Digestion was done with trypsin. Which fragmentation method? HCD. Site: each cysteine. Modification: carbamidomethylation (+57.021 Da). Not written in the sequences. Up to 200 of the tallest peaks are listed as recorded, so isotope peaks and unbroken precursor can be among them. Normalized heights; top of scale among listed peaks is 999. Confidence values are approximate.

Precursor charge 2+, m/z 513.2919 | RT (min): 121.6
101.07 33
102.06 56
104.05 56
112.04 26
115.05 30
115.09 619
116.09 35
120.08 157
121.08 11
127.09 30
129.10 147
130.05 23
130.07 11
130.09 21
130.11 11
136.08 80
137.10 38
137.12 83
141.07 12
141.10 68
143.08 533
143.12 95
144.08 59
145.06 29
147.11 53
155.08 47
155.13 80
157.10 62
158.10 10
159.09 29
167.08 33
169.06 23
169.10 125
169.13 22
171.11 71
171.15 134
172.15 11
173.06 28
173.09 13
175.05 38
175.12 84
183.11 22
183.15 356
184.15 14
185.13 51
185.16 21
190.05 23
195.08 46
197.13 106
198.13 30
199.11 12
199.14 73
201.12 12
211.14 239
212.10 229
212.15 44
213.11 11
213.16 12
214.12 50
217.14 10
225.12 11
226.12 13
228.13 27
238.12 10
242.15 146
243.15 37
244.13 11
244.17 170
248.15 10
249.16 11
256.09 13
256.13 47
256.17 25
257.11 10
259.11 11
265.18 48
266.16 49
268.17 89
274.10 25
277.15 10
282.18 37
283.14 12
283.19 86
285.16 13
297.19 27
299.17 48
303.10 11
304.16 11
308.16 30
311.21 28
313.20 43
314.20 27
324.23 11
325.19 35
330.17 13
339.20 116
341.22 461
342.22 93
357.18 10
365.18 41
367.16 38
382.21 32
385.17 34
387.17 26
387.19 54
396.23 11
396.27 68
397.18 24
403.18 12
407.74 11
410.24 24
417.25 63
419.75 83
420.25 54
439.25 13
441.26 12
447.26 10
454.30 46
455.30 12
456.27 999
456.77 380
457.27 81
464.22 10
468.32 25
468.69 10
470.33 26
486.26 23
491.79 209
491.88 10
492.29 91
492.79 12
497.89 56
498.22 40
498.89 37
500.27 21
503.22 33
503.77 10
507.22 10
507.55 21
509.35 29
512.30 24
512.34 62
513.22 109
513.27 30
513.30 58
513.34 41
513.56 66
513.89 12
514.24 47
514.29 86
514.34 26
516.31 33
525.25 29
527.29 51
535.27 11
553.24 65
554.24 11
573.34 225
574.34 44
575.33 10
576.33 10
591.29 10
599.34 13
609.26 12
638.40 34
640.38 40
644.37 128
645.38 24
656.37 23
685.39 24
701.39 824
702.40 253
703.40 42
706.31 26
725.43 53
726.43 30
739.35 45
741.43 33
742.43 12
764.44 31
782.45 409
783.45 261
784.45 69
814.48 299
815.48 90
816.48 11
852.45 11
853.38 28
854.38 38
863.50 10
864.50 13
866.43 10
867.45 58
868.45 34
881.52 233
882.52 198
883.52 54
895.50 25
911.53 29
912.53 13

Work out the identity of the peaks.
m/z 102.06: imm. E
m/z 115.05: b1
m/z 175.12: y1
m/z 212.10: b2
m/z 213.11: b2 13C
m/z 228.13: int AGV
m/z 242.15: int LGA
m/z 243.15: int LGA 13C
m/z 268.17: int PLG
m/z 285.16: int GAGV
m/z 297.19: a3
m/z 299.17: int LGAG
m/z 304.16: y2
m/z 325.19: b3
m/z 339.20: int PLGA
m/z 341.22: int AGVI
m/z 342.22: int AGVI 13C
m/z 382.21: b4
m/z 396.23: int PLGAG
m/z 407.74: y8++
m/z 417.25: y3
m/z 447.26: y9-H2O++
m/z 456.27: y9++
m/z 456.77: y9++ 13C
m/z 457.27: y9++ 13C2
m/z 516.31: y4
m/z 573.34: y5
m/z 574.34: y5 13C
m/z 644.37: y6
m/z 645.38: y6 13C
m/z 701.39: y7
m/z 702.40: y7 13C
m/z 703.40: y7 13C2
m/z 814.48: y8
m/z 815.48: y8 13C
m/z 816.48: y8 13C2
m/z 911.53: y9
m/z 912.53: y9 13C

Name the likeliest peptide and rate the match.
{"[+43.0058]-APLGAGVIER": "very high"}

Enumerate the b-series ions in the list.
b1, b2, b3 and b4.

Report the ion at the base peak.
Ion y9++ is the peak at m/z 456.27: the last 9 residues (PLGAGVIER), charge 2+.

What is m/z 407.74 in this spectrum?
At m/z 407.74 the ion is y8++, which denotes the last 8 residues (LGAGVIER), charge 2+.